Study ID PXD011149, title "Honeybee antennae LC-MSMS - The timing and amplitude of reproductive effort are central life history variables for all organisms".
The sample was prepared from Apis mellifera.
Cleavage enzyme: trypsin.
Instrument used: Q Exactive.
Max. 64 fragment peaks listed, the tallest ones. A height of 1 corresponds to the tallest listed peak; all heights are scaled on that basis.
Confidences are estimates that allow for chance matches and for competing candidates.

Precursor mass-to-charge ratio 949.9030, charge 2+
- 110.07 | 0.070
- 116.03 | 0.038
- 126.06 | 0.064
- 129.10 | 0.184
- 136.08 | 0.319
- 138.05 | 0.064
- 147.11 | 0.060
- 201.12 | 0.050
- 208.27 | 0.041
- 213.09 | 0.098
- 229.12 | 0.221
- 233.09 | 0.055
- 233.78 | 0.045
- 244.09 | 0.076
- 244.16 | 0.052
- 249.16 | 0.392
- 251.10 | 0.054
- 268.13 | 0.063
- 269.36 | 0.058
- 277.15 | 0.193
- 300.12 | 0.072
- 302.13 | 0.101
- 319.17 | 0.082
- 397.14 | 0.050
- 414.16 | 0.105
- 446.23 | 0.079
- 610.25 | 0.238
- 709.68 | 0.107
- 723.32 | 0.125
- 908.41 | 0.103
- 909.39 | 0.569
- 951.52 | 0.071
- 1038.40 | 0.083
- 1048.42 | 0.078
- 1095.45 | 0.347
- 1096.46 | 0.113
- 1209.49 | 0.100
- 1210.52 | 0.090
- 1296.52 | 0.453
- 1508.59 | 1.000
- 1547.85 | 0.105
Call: LYNPDSNGEGEIC(+57.02)MSGR
Match confidence: firm, 99%
Could also be: none
Modified residues: carbamidomethylation on C13; Formula: C76H119N23O30S2; Calculated monoisotopic mass: 1897.7935 Da; Precursor error: -1.1 ppm; Cleavages seen: 9 of 16; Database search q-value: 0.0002; Protein match: long-chain-fatty-acid--CoA ligase (551837, A0A7M7H593); Species: Apis mellifera; Neutral mass: 1897.791 Da
Matched peaks:
- 110.07 | 0.070 = none
- 116.03 | 0.038 = none
- 126.06 | 0.064 = none
- 129.10 | 0.184 = none
- 136.08 | 0.319 = imm. Y
- 138.05 | 0.064 = none
- 147.11 | 0.060 = none
- 201.12 | 0.050 = none
- 208.27 | 0.041 = none
- 213.09 | 0.098 = int. PD
- 229.12 | 0.221 = none
- 233.09 | 0.055 = none
- 233.78 | 0.045 = none
- 244.09 | 0.076 = int. GEG
- 244.16 | 0.052 = none
- 249.16 | 0.392 = a2+
- 251.10 | 0.054 = none
- 268.13 | 0.063 = none
- 269.36 | 0.058 = none
- 277.15 | 0.193 = b2+
- 300.12 | 0.072 = int. PDS
- 302.13 | 0.101 = none
- 319.17 | 0.082 = y3+
- 397.14 | 0.050 = none
- 414.16 | 0.105 = int. NPDS
- 446.23 | 0.079 = none
- 610.25 | 0.238 = y5+
- 709.68 | 0.107 = none
- 723.32 | 0.125 = y6+
- 908.41 | 0.103 = none
- 909.39 | 0.569 = y8+
- 951.52 | 0.071 = none
- 1038.40 | 0.083 = none
- 1048.42 | 0.078 = none
- 1095.45 | 0.347 = y10+
- 1096.46 | 0.113 = none
- 1209.49 | 0.100 = y11+
- 1210.52 | 0.090 = none
- 1296.52 | 0.453 = y12+
- 1508.59 | 1.000 = y14+
- 1547.85 | 0.105 = none